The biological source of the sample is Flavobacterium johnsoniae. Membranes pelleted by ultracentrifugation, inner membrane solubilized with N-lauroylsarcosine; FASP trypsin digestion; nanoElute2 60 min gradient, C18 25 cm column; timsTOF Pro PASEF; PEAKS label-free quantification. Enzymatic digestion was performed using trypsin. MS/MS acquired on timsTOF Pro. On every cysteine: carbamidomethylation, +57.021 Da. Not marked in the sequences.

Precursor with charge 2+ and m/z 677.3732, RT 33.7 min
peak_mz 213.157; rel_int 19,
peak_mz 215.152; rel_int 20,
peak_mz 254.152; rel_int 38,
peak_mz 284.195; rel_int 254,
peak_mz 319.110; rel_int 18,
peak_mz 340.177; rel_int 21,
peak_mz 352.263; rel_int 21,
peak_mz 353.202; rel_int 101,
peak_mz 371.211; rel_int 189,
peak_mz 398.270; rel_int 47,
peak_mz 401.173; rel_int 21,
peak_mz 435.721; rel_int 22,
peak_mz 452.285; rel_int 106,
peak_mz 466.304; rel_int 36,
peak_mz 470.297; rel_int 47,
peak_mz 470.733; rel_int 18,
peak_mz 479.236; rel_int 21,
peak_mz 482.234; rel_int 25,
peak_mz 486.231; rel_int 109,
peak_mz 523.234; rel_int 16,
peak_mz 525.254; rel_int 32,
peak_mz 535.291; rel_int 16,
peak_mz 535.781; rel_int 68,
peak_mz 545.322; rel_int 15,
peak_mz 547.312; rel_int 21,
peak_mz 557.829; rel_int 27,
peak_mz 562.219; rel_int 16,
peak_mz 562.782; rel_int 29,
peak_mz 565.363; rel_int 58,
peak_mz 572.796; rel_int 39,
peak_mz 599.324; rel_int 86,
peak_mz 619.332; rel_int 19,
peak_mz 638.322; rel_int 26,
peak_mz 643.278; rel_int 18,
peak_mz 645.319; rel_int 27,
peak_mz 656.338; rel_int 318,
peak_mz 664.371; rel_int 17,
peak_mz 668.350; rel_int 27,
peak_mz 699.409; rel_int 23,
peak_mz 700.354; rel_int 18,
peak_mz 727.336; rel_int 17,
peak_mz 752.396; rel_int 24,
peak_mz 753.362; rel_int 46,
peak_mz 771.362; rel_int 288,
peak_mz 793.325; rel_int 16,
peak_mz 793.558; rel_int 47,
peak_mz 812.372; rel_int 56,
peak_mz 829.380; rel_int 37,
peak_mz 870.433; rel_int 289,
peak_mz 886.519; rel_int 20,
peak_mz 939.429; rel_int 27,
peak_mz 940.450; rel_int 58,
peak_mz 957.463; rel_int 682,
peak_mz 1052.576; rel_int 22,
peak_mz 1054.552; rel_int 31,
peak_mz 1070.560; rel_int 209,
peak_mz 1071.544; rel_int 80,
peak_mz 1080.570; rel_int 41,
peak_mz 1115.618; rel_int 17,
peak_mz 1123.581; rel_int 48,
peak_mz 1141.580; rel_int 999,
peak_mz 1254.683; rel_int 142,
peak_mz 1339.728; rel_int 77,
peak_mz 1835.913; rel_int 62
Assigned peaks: y3 = 371.211 | y4 = 486.231 | y5 = 599.324 | y6 = 656.338 | y7 = 771.362 | y8 = 870.433 | y8++ = 435.721 | y9 = 957.463 | y9++ = 479.236 | y10++ = 535.781 | y11 = 1141.580 | y12 = 1254.683 | b2 = 213.157 | b3 = 284.195 | b11 = 1070.560 | y6-H2O = 638.322 | y7-H2O = 753.362 | y9-NH3 = 940.450 | y11-H2O = 1123.581 | y11-NH3++ = 562.782 | y12-NH3++ = 619.332 | b5-H2O = 466.304 | b6-H2O = 565.363 | b11-H2O = 1052.576
Candidates:
  VIALSVDGLDSHK, firm
PTMs: none | Precursor mass error: +1.4 ppm | Intensity explained: 75% | Cleavages seen: 11 of 12 | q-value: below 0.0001 | Observed mass: 1352.732 Da